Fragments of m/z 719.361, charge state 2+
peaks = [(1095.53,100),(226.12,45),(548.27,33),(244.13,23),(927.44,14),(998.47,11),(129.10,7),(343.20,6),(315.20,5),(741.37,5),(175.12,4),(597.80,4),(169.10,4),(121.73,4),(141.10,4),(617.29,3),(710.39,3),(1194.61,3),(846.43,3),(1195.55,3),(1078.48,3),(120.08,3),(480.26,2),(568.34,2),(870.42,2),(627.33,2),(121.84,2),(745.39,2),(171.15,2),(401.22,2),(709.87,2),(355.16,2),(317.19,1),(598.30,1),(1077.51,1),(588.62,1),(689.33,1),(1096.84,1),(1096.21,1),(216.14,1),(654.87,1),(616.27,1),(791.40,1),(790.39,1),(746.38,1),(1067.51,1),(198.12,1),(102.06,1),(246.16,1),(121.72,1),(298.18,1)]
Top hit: GSVVPAGENFYAAR
Certainty: 99%
Other candidates: none
PTMs: none
Molecular formula: C64H96N18O20
Cleavages seen: 11 of 13
Protein's organism: Acididesulfobacillus acetoxydans
Stretches of unproven order: G1-V3
Labelled peaks: [(102.06, "imm. E"), (120.08, "imm. F"), (141.10, "int. PA-CO"), (169.10, "int. PA"), (175.12, "y1+"), (216.14, "a3+"), (226.12, "b3-H2O+"), (244.13, "b3+"), (246.16, "y2+"), (315.20, "a4+"), (317.19, "y3+"), (343.20, "b4+"), (355.16, "int. PAGE"), (480.26, "y4+"), (548.27, "y10++"), (597.80, "y11++"), (616.27, "int. PAGENF"), (627.33, "y5+"), (741.37, "y6+"), (870.42, "y7+"), (927.44, "y8+"), (998.47, "y9+"), (1077.51, "y10-H2O+"), (1095.53, "y10+"), (1194.61, "y11+")]
Probable second peptide in the scan: RQMSVSTFEEITKSEPER/3 at m/z 718.69, with y3+ 401.22, y5+ 617.29, y6+ 745.39, b7+ 790.39, y7+ 846.43, b10+ 1195.55

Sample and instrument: The biological source of the sample is Acididesulfobacillus acetoxydans. Sample details: strain: DSM 29876; material: cells; medium: anoxic basal medium with glycerol and yeast extract; time: mid-exponential phase; treatment: sulfate as electron acceptor (20 mM sulfate). Protease: trypsin. Spectra from Orbitrap Exploris 480, fragmentation method HCD.